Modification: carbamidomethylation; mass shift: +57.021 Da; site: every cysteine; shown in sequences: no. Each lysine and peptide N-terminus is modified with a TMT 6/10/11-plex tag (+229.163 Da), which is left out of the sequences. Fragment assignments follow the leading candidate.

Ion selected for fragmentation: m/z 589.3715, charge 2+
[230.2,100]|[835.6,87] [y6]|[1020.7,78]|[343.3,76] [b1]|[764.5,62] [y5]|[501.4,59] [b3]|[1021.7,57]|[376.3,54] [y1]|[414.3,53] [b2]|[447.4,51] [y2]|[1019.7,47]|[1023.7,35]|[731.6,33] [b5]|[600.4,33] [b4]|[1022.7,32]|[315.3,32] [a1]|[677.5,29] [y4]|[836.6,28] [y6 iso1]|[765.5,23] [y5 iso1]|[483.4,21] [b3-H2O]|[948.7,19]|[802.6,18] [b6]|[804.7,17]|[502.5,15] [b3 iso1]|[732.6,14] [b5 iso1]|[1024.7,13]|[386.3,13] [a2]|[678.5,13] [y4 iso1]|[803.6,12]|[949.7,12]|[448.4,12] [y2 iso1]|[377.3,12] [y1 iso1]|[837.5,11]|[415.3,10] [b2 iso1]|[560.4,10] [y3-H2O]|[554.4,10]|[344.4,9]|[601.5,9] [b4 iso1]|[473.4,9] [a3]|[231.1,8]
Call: LASVMAK
Estimated confidence: 99%
Molecular formula: C47[13C]8H98N10[15N]2O13S; Theoretical neutral mass: 1176.7306 Da; Matched intensity: 63%; Cleavages seen: 6 of 6

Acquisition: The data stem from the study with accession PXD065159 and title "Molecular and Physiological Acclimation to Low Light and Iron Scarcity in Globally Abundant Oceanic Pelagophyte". Sample species: Pelagomonas calceolata. Conditions of this sample: strain: CCMP1756; material: cells; medium: Aquil synthetic seawater; mixed conditions: iron replete, deplete and resupply at high and low light, day and night, plus pooled reference; fraction: 10. Digested with trypsin. Instrument: LTQ Orbitrap Velos (fragmentation by CID). The fragment scans are low resolution (about ±0.5 m/z).